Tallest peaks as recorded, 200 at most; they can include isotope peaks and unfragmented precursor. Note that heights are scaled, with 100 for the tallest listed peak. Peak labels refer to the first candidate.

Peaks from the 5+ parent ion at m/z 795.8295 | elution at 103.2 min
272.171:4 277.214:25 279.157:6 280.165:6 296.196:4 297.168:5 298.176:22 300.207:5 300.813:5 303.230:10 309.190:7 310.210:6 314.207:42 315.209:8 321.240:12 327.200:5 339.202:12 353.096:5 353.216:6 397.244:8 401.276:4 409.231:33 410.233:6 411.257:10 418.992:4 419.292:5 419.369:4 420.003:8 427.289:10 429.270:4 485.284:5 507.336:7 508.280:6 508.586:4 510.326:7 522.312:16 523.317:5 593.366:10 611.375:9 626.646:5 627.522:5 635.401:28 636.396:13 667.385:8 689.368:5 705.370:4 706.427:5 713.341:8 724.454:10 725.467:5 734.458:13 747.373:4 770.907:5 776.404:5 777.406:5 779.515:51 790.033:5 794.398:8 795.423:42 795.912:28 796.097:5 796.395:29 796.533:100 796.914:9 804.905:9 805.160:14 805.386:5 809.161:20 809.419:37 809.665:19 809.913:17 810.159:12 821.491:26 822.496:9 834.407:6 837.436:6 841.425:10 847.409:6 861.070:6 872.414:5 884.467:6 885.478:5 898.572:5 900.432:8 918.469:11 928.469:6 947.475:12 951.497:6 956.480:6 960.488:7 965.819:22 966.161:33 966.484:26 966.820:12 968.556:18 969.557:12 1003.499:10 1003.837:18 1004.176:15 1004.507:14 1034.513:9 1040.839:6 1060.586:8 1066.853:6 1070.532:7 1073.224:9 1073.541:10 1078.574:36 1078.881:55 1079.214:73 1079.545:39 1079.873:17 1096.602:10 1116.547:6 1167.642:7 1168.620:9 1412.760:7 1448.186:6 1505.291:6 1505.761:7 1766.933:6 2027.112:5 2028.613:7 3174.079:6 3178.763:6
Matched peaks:
  409.231 y3
  522.312 y4
  635.401 y5
  734.458 y6
  821.491 y7
  411.257 y7++
  968.556 y8
  1096.602 y9
  1167.642 y10
  1412.760 y12
  770.907 y13++
  884.467 y15++
  965.819 y25+++
  1003.499 y26+++
  1078.574 y28+++
  314.207 b3
  427.289 b4
  960.488 b26+++
  296.196 b3-H2O
  510.326 b5-H2O
  611.375 b6-H2O
  724.454 b7-H2O
  339.202 IPQ internal
  429.270 LLTT internal
  315.209 b3 isotope
  410.233 y3 isotope
  523.317 y4 isotope
  822.496 y7 isotope
  966.161 y25+++ isotope
  969.557 y8 isotope
  1003.837 y26+++ isotope
  1004.176 y26+++ 2nd isotope
  1004.507 y26+++ 3rd isotope
Assignment: SLLLTTIPQIGSTEWSETLHNLKNMAQFSVLLPRH, probability 0.90
Modified residues: none; Elemental formula: C179H288N48O52S; Explained intensity: 30%; Bond coverage: 16 of 34; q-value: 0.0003; Source protein: S-methyl-5'-thioadenosine phosphorylase (MTAP, Q13126); Location: 249-283; Protein's organism: Homo sapiens; Residues whose order the peaks leave open: S1-L3, T5-I7, P8-Q9, G11-H20, N21-L22, N24-M25, P33-H35

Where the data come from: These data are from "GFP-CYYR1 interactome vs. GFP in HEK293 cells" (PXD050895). Organism of origin: Homo sapiens. Recorded for this sample: strain: HEK293; material: cell lysate; extract: GFP-Trap affinity pull-down. The protein sample was treated with trypsin for digestion. Setup: Q Exactive HF-X, HCD.